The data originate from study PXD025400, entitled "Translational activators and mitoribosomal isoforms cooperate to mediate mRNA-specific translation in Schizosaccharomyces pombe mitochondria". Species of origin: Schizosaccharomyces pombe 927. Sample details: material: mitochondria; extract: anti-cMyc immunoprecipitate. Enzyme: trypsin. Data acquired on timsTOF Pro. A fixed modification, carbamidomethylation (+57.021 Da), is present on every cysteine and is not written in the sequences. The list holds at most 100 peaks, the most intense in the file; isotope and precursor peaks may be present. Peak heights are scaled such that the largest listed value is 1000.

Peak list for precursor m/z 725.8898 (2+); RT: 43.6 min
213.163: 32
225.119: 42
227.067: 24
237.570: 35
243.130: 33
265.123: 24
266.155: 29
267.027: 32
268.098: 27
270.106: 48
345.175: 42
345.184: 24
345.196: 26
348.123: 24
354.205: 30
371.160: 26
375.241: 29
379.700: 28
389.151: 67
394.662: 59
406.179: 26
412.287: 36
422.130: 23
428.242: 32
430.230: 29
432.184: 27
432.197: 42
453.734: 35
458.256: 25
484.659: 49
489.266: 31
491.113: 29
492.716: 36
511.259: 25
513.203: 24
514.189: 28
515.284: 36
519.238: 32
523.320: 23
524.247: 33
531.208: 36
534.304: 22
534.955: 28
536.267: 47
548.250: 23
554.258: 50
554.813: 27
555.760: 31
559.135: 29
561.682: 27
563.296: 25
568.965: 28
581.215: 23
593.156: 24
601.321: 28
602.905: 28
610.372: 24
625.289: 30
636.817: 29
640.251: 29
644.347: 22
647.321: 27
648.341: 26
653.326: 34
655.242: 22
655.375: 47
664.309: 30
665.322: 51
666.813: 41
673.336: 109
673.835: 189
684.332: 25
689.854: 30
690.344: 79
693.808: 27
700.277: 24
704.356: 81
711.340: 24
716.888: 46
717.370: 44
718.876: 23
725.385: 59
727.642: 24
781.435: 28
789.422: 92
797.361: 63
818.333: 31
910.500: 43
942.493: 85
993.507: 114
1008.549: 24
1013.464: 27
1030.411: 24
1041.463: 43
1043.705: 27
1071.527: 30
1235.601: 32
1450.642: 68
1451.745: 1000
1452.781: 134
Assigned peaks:
y6 690.344
y7 +V 789.422
y9 +GF 993.507
b3 +KSE 345.175
b4 +L 458.256
b5 +G 515.284
y6-NH3 673.336
y12-NH3(2+) 653.326
b6-H2O 644.347
precursor-H2O(2+) 716.888
precursor-NH3(2+) 717.370
Top hit: KSELGFVQSQTAR (probable, 90%)
Chemical formula: C62H103N19O21 | Theoretical neutral mass: 1449.7576 Da | Intensity explained: 13% | Cleavages seen: 5 of 12 | Protein's organism: Schizosaccharomyces pombe | Measured neutral mass: 1449.765 Da | Order taken from the database: K1-E3, Q8-R13